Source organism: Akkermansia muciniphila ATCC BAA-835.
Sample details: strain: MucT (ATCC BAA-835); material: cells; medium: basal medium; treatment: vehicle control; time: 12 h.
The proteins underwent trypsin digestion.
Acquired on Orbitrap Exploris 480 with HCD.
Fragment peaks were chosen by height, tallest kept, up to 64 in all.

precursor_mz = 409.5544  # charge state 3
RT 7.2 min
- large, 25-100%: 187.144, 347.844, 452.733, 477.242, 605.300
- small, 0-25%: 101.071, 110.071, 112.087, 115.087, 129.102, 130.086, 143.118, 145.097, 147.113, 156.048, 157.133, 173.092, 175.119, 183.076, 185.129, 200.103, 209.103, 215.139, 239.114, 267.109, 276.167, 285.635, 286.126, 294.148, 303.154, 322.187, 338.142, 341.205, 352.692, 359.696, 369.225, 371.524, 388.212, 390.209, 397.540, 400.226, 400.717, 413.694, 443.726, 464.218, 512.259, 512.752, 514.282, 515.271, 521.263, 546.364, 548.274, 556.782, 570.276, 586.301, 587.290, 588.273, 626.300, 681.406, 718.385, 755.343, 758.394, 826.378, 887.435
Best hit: AQASSTPSKPPR 90%
Monoisotopic mass: 1225.6415 Da | Cleavages seen: 4 of 11 | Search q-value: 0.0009 | Taxon: Akkermansia muciniphila
Peak labels:
101.071 Q immonium
112.087 R-NH3 immonium
175.119 y1
183.076 b2-NH3
200.103 b2
341.205 y6²⁺
369.225 y3
514.282 y10²⁺
681.406 y6